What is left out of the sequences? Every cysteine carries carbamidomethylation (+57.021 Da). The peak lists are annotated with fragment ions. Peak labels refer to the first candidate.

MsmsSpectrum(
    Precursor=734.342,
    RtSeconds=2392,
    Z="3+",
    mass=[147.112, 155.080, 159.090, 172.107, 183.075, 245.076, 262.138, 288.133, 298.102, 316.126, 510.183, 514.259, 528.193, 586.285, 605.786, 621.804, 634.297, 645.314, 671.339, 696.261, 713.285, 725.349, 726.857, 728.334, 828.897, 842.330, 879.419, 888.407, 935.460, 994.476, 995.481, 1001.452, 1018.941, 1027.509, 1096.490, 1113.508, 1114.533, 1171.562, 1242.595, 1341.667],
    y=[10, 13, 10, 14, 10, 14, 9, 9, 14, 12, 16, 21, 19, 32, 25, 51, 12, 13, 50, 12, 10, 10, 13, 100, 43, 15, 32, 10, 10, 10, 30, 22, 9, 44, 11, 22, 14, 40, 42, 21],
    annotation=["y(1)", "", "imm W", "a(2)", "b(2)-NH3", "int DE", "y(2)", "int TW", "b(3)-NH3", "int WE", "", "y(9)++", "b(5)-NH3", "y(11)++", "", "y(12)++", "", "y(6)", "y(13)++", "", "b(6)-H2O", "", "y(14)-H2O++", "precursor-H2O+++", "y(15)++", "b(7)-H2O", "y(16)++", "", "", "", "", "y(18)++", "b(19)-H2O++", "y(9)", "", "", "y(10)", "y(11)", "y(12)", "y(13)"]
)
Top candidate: QADETWEVAGSPERPTGQDK
Est. probability: 0.99
Modifications: none; Molecular formula: C92H141N27O36; Calculated mass: 2200.0033 Da; Explained intensity: 79%; Bonds covered: 11 of 19; Protein match: Uncharacterized protein (TGME49_314480, S8ER74); Species: Toxoplasma gondii; Order not fixed by the main ion series: Q1-A2, D3-E4, W6-E7, P12-R14, P15-Q18

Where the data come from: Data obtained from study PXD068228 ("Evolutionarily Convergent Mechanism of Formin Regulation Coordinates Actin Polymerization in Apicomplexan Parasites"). The sample comes from Toxoplasma gondii ME49. Sample conditions: strain: ME49; extract: in-gel tryptic digest. Protein cleavage by trypsin. The instrument used was Orbitrap Eclipse.